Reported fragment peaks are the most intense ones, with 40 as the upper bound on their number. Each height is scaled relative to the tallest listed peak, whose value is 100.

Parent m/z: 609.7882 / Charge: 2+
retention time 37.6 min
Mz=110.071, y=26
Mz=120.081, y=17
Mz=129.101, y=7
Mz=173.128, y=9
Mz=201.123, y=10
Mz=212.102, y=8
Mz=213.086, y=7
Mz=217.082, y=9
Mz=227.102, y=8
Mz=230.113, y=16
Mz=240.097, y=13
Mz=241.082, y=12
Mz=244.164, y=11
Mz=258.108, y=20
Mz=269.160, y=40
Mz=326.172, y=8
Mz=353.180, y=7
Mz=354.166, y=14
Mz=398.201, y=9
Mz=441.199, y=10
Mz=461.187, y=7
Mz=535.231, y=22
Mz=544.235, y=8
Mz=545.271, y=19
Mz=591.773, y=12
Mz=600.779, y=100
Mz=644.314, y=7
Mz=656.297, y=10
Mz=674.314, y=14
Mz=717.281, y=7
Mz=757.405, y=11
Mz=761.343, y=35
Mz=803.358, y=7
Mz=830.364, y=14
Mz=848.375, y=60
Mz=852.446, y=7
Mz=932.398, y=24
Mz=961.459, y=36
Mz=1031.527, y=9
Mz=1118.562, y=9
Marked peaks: 269.160 is y2 +HL | 398.201 is y3 +E | 761.343 is y6 +SEF | 848.375 is y7 +S | 961.459 is y8 +L | 258.108 is b2 +QE | 544.235 is b9^2 | 830.364 is y7-18 | 240.097 is b2-18 | 241.082 is b2-17 | 353.180 is b3-18 | 354.166 is b3-17 | 441.199 is b4-17 | 803.358 is b7-18 | 932.398 is b8-18 | 535.231 is b9-18^2 | 230.113 is a2 | 600.779 is parent-18^2 | 173.128 is internal-LS-28 | 201.123 is internal-LS | 217.082 is internal-SE | 110.071 is immonium H | 120.081 is immonium F
Peptide: QELSSEFEHL
Assignment confidence: secure
Mods: none
Monoisotopic mass: 1217.5564 Da
Explained intensity: 77%

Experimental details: The sample: run type: standard; material: synthetic tryptic peptide pool. The spectra come from Orbitrap Fusion ETD, and fragmentation was by HCD. The sample consists of synthetic peptides.